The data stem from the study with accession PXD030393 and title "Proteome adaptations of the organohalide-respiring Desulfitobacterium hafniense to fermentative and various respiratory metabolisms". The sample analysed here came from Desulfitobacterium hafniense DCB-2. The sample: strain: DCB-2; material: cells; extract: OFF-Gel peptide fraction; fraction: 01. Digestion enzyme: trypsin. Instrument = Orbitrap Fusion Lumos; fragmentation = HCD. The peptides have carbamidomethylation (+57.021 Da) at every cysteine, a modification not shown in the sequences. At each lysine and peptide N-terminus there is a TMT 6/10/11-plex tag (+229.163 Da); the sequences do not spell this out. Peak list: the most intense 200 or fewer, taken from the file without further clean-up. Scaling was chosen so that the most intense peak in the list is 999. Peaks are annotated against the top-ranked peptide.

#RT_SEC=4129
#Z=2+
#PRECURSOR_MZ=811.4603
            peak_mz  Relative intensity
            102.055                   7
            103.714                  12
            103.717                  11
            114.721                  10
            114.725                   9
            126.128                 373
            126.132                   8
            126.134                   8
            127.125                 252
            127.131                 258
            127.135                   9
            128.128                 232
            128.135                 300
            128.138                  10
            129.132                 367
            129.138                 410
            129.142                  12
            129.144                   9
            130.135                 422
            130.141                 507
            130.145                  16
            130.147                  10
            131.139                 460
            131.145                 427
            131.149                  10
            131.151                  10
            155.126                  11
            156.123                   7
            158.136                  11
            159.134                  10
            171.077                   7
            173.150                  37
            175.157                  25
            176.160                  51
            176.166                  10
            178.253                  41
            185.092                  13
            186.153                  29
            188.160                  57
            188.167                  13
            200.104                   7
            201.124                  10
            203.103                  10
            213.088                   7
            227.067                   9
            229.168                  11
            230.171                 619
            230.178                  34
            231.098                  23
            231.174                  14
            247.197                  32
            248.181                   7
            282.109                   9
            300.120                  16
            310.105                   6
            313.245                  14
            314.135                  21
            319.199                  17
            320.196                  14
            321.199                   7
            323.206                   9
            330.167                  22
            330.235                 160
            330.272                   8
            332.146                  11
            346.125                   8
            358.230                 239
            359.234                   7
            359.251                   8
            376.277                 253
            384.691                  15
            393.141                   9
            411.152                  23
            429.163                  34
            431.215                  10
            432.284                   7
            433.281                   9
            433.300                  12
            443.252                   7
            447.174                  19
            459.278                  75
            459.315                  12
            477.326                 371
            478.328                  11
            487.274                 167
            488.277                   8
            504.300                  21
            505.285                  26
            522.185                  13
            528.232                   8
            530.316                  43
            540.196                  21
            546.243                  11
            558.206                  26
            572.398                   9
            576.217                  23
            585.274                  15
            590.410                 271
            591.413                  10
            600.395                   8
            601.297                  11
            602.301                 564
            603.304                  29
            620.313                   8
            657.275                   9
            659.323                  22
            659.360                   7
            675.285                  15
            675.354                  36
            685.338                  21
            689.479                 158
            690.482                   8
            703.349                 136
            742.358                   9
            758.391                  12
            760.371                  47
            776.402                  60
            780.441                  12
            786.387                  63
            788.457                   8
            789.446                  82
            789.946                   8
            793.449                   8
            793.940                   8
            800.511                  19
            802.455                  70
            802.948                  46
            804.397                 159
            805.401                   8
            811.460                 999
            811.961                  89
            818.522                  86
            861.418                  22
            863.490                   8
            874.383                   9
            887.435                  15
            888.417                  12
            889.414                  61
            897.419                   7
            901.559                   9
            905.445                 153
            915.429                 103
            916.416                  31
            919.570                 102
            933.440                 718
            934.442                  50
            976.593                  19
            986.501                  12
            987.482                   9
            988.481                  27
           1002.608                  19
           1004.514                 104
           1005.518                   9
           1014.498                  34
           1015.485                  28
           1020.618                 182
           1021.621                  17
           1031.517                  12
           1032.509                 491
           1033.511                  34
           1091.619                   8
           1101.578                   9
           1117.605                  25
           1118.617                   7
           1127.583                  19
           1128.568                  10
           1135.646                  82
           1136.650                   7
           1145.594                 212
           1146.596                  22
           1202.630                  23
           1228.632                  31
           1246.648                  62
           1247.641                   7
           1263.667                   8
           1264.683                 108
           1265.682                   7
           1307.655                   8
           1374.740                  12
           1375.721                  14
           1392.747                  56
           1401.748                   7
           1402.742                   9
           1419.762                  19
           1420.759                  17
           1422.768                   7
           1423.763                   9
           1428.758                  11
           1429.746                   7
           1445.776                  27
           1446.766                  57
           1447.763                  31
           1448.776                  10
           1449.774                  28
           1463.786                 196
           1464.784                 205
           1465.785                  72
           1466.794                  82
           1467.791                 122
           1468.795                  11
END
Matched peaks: immonium E = 102.055, reporter = 126.128, reporter = 126.132, reporter = 126.134, reporter = 127.125, reporter = 127.131, reporter = 127.135, reporter = 128.128, reporter = 128.135, reporter = 128.138, reporter = 129.132, reporter = 129.138, reporter = 129.142, reporter = 129.144, reporter = 130.135, reporter = 130.141, reporter = 130.145, reporter = 130.147, reporter = 131.139, reporter = 131.145, reporter = 131.149, reporter = 131.151, internal TT-H2O = 185.092, internal TT = 203.103, internal TE-H2O = 213.088, tag ion = 230.171, internal TE = 231.098, tag ion isotope = 231.174, internal TTE-H2O = 314.135, internal TEV = 330.167, a1 = 330.235, internal TTE = 332.146, internal EDT = 346.125, b1 = 358.230, b1 isotope = 359.234, y1-NH3 = 359.251, y1 = 376.277, internal TTEV = 431.215, internal TEVI = 443.252, internal EDTT = 447.174, a2 = 459.278, y2-H2O = 459.315, y2 = 477.326, y2 isotope = 478.328, b2 = 487.274, b2 isotope = 488.277, y3-H2O = 572.398, b3-NH3 = 585.274, y3 = 590.410, y3 isotope = 591.413, b3 = 602.301, b3 isotope = 603.304, a4 = 675.354, b4-H2O = 685.338, y4 = 689.479, y4 isotope = 690.482, b4 = 703.349, a5 = 776.402, b5-H2O = 786.387, y5-H2O = 800.511, prec-H2O^2+ = 802.455, b5 = 804.397, b5 isotope = 805.401, prec^2+ = 811.460, prec^2+ isotope = 811.961, y5 = 818.522, y6-H2O = 901.559, a6 = 905.445, b6-H2O = 915.429, b6-NH3 = 916.416, y6 = 919.570, b6 = 933.440, b6 isotope = 934.442, y7-H2O = 1002.608, a7 = 1004.514, a7 isotope = 1005.518, b7-H2O = 1014.498, b7-NH3 = 1015.485, y7 = 1020.618, y7 isotope = 1021.621, b7 = 1032.509, b7 isotope = 1033.511, a8 = 1117.605, a8 isotope = 1118.617, b8-H2O = 1127.583, b8-NH3 = 1128.568, y8 = 1135.646, y8 isotope = 1136.650, b8 = 1145.594, b8 isotope = 1146.596, b9-H2O = 1228.632, b9 = 1246.648, b9 isotope = 1247.641, y9 = 1264.683, y9 isotope = 1265.682
Candidate peptides: {"QEDTTEVITK": "99%"}
Theoretical neutral mass: 1620.8976 Da | Explained intensity: 83% | Backbone bonds with an ion: 9 of 9 | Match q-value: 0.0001 | Protein match: Negative regulator of genetic competence (Dhaf_4102, B8FTL9) | Stretches of unproven order: none